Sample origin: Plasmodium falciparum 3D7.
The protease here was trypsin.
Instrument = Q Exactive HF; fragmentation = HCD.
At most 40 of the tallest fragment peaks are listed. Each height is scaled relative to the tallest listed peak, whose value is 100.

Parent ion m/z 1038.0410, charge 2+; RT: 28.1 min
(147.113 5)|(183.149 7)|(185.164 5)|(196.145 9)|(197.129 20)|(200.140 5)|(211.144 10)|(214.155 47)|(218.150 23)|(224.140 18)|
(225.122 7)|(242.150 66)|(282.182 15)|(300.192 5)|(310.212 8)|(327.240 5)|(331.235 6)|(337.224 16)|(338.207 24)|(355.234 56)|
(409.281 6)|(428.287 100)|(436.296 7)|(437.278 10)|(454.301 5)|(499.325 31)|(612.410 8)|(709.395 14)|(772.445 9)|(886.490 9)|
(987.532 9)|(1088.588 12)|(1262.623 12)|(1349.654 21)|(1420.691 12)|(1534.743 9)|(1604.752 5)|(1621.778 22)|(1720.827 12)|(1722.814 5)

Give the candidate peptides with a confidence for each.
QLIVSNASC[+71.0371]TTNC[+57.0215]LAPLAK
ID confidence: 90%
Other contenders: nothing close

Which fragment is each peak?
y(1) (147.113), internal PL-CO (183.149), y(2)-H2O (200.140), internal PL (211.144), a(2) (214.155), y(2) (218.150), b(2)-H2O (224.140), b(2)-NH3 (225.122), b(2) (242.150), internal LAP (282.182), internal IVS (300.192), a(3) (327.240), y(3) (331.235), b(3)-H2O (337.224), b(3)-NH3 (338.207), b(3) (355.234), y(4) (428.287), b(4)-H2O (436.296), b(4)-NH3 (437.278), b(4) (454.301), y(5) (499.325), y(6) (612.410), b(7)-NH3 (709.395), y(7) (772.445), y(8) (886.490), y(9) (987.532), y(10) (1088.588), y(11) (1262.623), y(12) (1349.654), y(13) (1420.691), y(14) (1534.743), y(15)-NH3 (1604.752), y(15) (1621.778), y(16) (1720.827)

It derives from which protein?
Glyceraldehyde-3-phosphate dehydrogenase (PF3D7_1462800, Q8IKK7), residues 145 to 163.

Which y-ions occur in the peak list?
y1, y2, y3, y4, y5, y6, y7, y8, y9, y10, y11, y12, y13, y14, y15 and y16.